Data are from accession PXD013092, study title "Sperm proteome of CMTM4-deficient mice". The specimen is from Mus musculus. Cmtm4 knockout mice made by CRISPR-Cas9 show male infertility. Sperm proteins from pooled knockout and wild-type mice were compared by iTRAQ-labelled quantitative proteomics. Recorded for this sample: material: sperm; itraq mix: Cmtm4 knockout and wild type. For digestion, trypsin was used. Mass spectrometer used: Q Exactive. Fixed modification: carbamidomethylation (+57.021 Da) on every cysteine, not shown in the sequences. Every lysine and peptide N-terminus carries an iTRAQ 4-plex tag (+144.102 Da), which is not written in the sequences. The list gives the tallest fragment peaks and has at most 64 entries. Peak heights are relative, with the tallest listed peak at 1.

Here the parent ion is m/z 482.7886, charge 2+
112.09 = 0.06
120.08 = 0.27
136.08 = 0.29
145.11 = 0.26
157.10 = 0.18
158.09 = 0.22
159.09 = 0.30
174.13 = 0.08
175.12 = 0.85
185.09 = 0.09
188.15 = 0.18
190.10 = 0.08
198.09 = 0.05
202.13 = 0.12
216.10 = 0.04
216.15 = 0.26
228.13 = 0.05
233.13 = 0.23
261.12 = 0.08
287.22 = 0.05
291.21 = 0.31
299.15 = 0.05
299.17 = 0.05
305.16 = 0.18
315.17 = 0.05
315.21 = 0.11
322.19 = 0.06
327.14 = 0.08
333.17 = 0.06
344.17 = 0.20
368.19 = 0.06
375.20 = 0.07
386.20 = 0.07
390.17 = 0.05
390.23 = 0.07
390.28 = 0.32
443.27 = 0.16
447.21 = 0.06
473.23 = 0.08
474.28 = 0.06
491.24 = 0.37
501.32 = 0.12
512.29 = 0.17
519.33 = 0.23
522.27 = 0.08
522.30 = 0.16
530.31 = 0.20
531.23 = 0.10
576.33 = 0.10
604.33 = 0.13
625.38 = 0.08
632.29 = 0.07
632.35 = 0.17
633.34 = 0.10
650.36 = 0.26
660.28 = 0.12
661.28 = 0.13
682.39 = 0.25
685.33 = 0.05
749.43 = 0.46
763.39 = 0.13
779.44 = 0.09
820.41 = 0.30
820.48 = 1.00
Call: AVQSLFR
How sure: firm
Competing matches: none
Elemental formula: C41[13C]3H73N12[15N]O11; Monoisotopic mass: 963.5624 Da; Error: +0.3 ppm; Explained intensity: 40%; Organism: Mus musculus
What each peak is: 112.09 -> imm(R-NH3); 120.08 -> imm(F); 145.11 -> whole tag; 158.09 -> y1-NH3; 175.12 -> y1; 188.15 -> a1; 216.15 -> b1; 287.22 -> a2; 305.16 -> y2-NH3; 315.17 -> internal VQS; 315.21 -> b2; 322.19 -> y2; 443.27 -> b3; 474.28 -> p-NH3++; 512.29 -> b4-H2O; 522.30 -> y4; 530.31 -> b4; 625.38 -> b5-H2O; 632.35 -> y5-H2O; 650.36 -> y5; 749.43 -> y6